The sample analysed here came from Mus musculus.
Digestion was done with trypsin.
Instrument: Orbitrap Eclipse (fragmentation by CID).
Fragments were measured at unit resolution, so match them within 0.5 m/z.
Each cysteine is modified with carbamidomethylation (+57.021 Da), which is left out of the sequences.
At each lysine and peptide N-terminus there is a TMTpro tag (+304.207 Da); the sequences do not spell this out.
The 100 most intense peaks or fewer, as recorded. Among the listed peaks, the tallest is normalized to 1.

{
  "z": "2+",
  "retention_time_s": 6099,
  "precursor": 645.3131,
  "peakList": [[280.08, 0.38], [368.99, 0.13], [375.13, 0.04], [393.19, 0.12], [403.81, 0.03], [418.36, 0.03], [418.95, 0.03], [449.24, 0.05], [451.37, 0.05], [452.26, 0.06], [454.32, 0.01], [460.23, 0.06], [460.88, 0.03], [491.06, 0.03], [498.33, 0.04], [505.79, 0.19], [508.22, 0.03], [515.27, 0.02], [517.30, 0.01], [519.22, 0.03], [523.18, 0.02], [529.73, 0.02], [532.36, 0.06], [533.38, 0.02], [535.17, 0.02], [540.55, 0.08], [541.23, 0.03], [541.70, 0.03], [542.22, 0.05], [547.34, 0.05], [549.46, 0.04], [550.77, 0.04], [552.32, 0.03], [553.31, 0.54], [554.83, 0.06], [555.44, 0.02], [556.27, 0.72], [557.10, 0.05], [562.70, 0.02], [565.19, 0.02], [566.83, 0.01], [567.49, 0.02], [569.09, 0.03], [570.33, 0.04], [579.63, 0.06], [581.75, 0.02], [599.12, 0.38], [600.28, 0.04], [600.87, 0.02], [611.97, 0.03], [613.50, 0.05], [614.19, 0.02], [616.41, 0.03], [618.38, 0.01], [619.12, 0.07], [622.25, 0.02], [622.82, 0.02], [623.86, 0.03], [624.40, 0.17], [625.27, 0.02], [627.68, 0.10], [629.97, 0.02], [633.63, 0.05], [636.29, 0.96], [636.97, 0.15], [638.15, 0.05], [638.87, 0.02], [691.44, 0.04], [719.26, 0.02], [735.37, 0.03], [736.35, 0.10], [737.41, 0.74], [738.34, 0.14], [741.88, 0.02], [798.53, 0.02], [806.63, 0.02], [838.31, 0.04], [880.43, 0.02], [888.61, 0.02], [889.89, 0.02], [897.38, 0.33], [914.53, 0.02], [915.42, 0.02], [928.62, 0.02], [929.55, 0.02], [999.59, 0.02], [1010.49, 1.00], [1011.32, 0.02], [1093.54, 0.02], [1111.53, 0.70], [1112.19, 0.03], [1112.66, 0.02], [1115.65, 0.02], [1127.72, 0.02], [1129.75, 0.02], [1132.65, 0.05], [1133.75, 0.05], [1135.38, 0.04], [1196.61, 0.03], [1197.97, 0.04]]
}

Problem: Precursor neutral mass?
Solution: With 1.00728 as the proton mass, (m/z − 1.00728) × 2 = 1288.612 Da.

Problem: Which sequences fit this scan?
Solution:
1. FDAVCLTC | 0.99

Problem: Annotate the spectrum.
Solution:
1010.49 b6
636.29 p-H2O++
737.41 b4
1111.53 b7
553.31 y4
280.08 y2
897.38 b5
738.34 b4 isotope
393.19 y3
452.26 b1
838.31 y7
375.13 y3-H2O
1011.32 b6 isotope
1093.54 b7-H2O

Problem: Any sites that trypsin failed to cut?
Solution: None present.